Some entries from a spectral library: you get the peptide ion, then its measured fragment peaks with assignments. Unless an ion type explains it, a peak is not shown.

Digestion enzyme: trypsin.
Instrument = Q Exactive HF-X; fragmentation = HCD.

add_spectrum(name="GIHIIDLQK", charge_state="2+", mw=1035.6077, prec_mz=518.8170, msms=[
    (101.073, 25, "imm Q"),
    (110.073, 60, "imm H"),
    (129.104, 100, "y1-H2O"),
    (130.088, 36, "y1-NH3"),
    (143.120, 53, "a2"),
    (147.115, 61, "y1"),
    (171.115, 19, "b2"),
    (257.164, 12, "y2-H2O"),
    (258.147, 19, "y2-NH3"),
    (275.174, 15, "y2"),
    (290.165, 23, "b3-H2O"),
    (308.175, 52, "b3"),
    (388.259, 18, "y3"),
    (421.261, 18, "b4"),
    (433.763, 70, "y7 2+"),
    (479.268, 14, "internal HIID"),
    (616.375, 33, "y5"),
    (649.375, 23, "b6"),
    (729.461, 35, "y6")
])
Probability correct: 99%

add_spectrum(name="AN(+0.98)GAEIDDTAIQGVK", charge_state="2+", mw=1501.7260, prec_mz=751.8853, msms=[
    (101.073, 9, "imm Q"),
    (129.068, 14, "internal GA"),
    (129.104, 14, "y1-H2O"),
    (147.115, 20, "y1"),
    (186.090, 7, "internal QG"),
    (187.074, 12, "b2"),
    (201.089, 14, "internal AE"),
    (215.141, 12, "internal EI-CO"),
    (216.101, 9, "a3"),
    (243.137, 9, "internal EI"),
    (244.096, 54, "b3"),
    (258.112, 20, "internal GAE"),
    (287.138, 18, "a4"),
    (297.124, 14, "b4-H2O"),
    (303.206, 22, "y3"),
    (315.134, 23, "b4"),
    (414.244, 9, "y4-NH3"),
    (426.167, 17, "b5-H2O"),
    (431.267, 23, "y4"),
    (444.178, 25, "b5"),
    (544.354, 11, "y5"),
    (615.390, 12, "y6"),
    (716.444, 17, "y7"),
    (831.466, 24, "y8"),
    (946.496, 100, "y9"),
    (1059.581, 65, "y10"),
    (1188.624, 37, "y11")
])
Probability correct: 90%

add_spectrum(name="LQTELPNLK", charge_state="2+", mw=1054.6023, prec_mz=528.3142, msms=[
    (101.073, 28, "imm Q"),
    (102.057, 44, "imm E"),
    (129.104, 85, "y1-H2O"),
    (130.088, 27, "y1-NH3"),
    (147.115, 50, "y1"),
    (225.126, 28, "b2-NH3"),
    (242.153, 48, "b2"),
    (242.189, 10, "y2-H2O"),
    (260.200, 59, "y2"),
    (325.191, 18, "b3-H2O"),
    (454.270, 13, "y4-NH3"),
    (462.767, 22, "y8-H2O 2+"),
    (471.299, 100, "y4"),
    (713.428, 16, "y6"),
    (814.477, 84, "y7"),
    (925.511, 16, "y8-NH3")
])
Probability correct: 99%

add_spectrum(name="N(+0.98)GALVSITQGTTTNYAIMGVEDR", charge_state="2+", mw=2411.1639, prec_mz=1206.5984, msms=[
    (175.121, 37, "y1"),
    (185.131, 8, "internal AL"),
    (242.153, 13, "internal GAL"),
    (244.096, 60, "b3"),
    (282.186, 8, "internal LVS-H2O"),
    (290.149, 21, "y2"),
    (300.196, 7, "internal LVS"),
    (329.186, 35, "a4"),
    (339.169, 15, "b4-H2O"),
    (357.181, 96, "b4"),
    (419.192, 47, "y3"),
    (428.256, 42, "a5"),
    (438.243, 10, "b5-H2O"),
    (456.251, 61, "b5"),
    (515.292, 8, "a6"),
    (518.263, 10, "y4"),
    (525.273, 39, "b6-H2O"),
    (543.287, 30, "b6"),
    (575.286, 84, "y5"),
    (638.360, 45, "b7-H2O"),
    (656.374, 12, "b7"),
    (706.328, 98, "y6"),
    (739.407, 17, "b8-H2O"),
    (757.422, 13, "b8"),
    (819.414, 50, "y7"),
    (890.452, 40, "y8"),
    (1053.517, 27, "y9"),
    (1167.562, 30, "y10"),
    (1268.615, 31, "y11"),
    (1369.661, 34, "y12"),
    (1470.711, 30, "y13"),
    (1509.729, 7, "y14-H2O"),
    (1510.732, 8, "y14-H2O isotope"),
    (1527.729, 100, "y14"),
    (1638.767, 14, "y15-NH3"),
    (1655.800, 36, "y15"),
    (1756.840, 76, "y16"),
    (1869.924, 12, "y17"),
    (1956.955, 34, "y18")
])
Probability correct: 98%